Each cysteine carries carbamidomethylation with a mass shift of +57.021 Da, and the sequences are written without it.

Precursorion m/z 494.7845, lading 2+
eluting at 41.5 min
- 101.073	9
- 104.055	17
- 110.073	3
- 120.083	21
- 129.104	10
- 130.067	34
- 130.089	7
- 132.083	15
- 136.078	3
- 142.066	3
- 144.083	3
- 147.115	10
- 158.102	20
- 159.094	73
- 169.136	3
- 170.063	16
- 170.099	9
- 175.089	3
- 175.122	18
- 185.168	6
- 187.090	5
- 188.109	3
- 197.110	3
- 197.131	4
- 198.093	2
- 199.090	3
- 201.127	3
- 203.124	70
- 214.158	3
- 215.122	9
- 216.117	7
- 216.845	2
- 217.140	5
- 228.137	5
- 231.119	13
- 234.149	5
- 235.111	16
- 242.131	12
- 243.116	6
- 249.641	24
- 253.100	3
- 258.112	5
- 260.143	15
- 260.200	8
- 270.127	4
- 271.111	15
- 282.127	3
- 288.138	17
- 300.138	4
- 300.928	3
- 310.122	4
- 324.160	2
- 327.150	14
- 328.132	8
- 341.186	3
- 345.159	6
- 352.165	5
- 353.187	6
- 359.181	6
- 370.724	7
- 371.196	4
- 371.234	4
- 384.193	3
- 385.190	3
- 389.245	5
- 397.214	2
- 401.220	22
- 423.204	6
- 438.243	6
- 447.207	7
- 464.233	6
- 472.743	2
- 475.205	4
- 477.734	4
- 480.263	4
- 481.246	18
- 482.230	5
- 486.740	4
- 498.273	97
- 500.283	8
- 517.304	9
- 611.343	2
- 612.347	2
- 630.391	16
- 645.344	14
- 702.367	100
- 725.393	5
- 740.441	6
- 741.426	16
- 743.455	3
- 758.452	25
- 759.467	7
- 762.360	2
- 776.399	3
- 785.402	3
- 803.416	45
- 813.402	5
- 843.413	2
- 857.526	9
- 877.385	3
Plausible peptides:
* MVQIQELK | 0.99
Elemental formula: C43H77N11O13S
Mass error: +12.3 ppm
Matched intensity: 24%
Bond coverage: 7 of 7
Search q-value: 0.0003
Order not fixed by the main ion series: none
Fragment assignments: 101.073 (immonium Q) | 104.055 (immonium M) | 129.104 (y1-H2O+) | 130.089 (y1-NH3+) | 147.115 (y1+) | 203.124 (a2+) | 231.119 (b2+) | 260.200 (y2+) | 353.187 (IQE-H2O internal) | 359.181 (b3+) | 370.724 (y6-H2O++) | 371.196 (IQE internal) | 371.234 (y3-H2O+) | 389.245 (y3+) | 500.283 (y4-NH3+) | 517.304 (y4+) | 630.391 (y5+) | 740.441 (y6-H2O+) | 741.426 (y6-NH3+) | 758.452 (y6+) | 857.526 (y7+)
Probably mixed in: WTGFPPER/2 at m/z 495.25, with 175.122 (y1+) | 288.138 (b2+) | 345.159 (b3+) | 401.220 (y3+) | 498.273 (y4+) | 645.344 (y5+) | 702.367 (y6+) | 803.416 (y7+)

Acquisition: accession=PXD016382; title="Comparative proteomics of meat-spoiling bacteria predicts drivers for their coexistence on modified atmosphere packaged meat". Sample conditions: material: bacterial cells; medium: meat simulation medium; time: exponential growth phase. The protein sample was treated with trypsin for digestion. Mass spectrometer: Q Exactive HF-X. Fragmentation method: HCD.